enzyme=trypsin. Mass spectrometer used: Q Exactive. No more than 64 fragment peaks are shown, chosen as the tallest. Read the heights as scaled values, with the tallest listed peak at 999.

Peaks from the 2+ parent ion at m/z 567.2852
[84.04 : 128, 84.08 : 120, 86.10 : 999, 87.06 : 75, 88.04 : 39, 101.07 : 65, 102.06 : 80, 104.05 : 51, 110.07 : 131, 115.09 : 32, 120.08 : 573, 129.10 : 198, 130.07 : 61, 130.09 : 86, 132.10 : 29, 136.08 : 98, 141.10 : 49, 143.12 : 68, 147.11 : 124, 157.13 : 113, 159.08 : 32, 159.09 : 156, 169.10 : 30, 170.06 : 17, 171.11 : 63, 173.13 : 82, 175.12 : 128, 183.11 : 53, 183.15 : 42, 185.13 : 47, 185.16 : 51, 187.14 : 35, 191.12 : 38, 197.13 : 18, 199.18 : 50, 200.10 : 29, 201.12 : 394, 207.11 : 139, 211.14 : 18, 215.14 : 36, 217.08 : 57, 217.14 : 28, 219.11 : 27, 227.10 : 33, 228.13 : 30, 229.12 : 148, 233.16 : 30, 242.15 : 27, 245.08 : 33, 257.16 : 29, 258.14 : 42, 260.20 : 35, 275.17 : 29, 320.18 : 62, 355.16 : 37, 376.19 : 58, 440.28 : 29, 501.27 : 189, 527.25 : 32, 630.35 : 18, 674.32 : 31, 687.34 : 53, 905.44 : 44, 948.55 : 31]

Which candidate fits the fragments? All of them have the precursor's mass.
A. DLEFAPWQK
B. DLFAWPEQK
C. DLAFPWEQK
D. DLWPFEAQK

Pick B, DLFAWPEQK.

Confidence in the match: high
Marked peaks: {"84.04": "immonium E-18", "84.08": "immonium K-17", "86.10": "immonium L/I", "88.04": "a(1)", "101.07": "immonium Q", "102.06": "immonium E", "120.08": "immonium F", "129.10": "y(1)-18", "130.09": "y(1)-17", "147.11": "y(1)", "159.09": "immonium W", "191.12": "FA-28 internal", "201.12": "a(2)", "219.11": "FA internal", "227.10": "PE internal", "229.12": "b(2)", "257.16": "y(2)-18", "258.14": "y(2)-17", "275.17": "y(2)", "355.16": "PEQ internal", "376.19": "b(3)", "501.27": "y(4)", "687.34": "y(5)", "905.44": "y(7)"}